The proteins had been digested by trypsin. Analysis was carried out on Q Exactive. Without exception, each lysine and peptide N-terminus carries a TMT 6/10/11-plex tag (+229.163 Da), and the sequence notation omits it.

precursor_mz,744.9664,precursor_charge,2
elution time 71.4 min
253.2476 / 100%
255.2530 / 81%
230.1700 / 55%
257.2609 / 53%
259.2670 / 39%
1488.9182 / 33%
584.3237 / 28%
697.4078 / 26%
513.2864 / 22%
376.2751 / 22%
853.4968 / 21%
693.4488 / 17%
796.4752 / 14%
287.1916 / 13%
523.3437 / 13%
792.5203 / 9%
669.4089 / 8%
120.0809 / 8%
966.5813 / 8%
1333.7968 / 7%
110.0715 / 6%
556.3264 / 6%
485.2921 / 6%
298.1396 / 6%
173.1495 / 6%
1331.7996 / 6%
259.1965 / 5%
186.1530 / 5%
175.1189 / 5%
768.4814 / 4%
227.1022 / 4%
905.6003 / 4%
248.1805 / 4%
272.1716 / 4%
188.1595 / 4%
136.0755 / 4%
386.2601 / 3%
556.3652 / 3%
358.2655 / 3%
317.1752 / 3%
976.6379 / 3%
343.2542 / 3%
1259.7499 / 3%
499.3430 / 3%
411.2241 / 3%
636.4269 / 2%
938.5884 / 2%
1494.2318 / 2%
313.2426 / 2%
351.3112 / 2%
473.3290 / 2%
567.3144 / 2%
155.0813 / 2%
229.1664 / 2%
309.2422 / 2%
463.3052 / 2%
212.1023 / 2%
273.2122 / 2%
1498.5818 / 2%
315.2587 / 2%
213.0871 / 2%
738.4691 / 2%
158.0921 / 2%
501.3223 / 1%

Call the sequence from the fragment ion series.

Charge 2+ and m/z 744.9664 put the neutral mass of the precursor at 1487.918 Da.

Here is the y series, read from the C-terminus and starting from water plus a proton (19.018):
y1 376.2751: +357.2573 = K(+229.16)
y2 523.3437: +147.0686 = F
y3 636.4269: +113.0832 = L/I
y4 693.4488: +57.0219 = G
y5 792.5203: +99.0715 = V
y6 905.6003: +113.0800 = L/I
y7 976.6379: +71.0376 = A
From: last y ion; to: whole peptide (MH+); difference: 512.29 = a gap (could be P + W, after taking off the terminal +229.16, in either order)

Reading the b ions from the N-terminus, with a proton (1.007) as the start:
b1 287.1916: +286.1843 = G with the terminal +229.16
b3 513.2864: +226.0948 = a gap (could be E + P, in either order)
b4 584.3237: +71.0373 = A
b5 697.4078: +113.0841 = L/I
b6 796.4752: +99.0674 = V
b7 853.4968: +57.0216 = G
b8 966.5813: +113.0845 = L/I
Last b ion to whole peptide (MH+, less water): 504.33 = a gap (could be F + K(+229.16), in either order)

Reading, N- to C-terminus: G{226.0948}ALVGLFK (unresolved stretches are given as masses). L = Leu or Ile.

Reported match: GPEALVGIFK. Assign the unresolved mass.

PE weighs 226.095, for the gap of 226.0948.
Whole peptide: calculated 1487.912 Da, measured 1487.918.

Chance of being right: 0.99
Ion assignments:
F immonium 120.0809
intact tag 230.1700
a(1) 259.1965
b(1) 287.1916
internal-PEA 298.1396
y(1)-H2O 358.2655
y(1) 376.2751
internal-PEAL 411.2241
a(3) 485.2921
b(3) 513.2864
y(2) 523.3437
a(4) 556.3264
internal-PEALVG 567.3144
b(4) 584.3237
y(3) 636.4269
a(5) 669.4089
y(4) 693.4488
b(5) 697.4078
a(6) 768.4814
y(5) 792.5203
b(6) 796.4752
b(7) 853.4968
y(6) 905.6003
a(8) 938.5884
b(8) 966.5813
y(7) 976.6379
p 1488.9182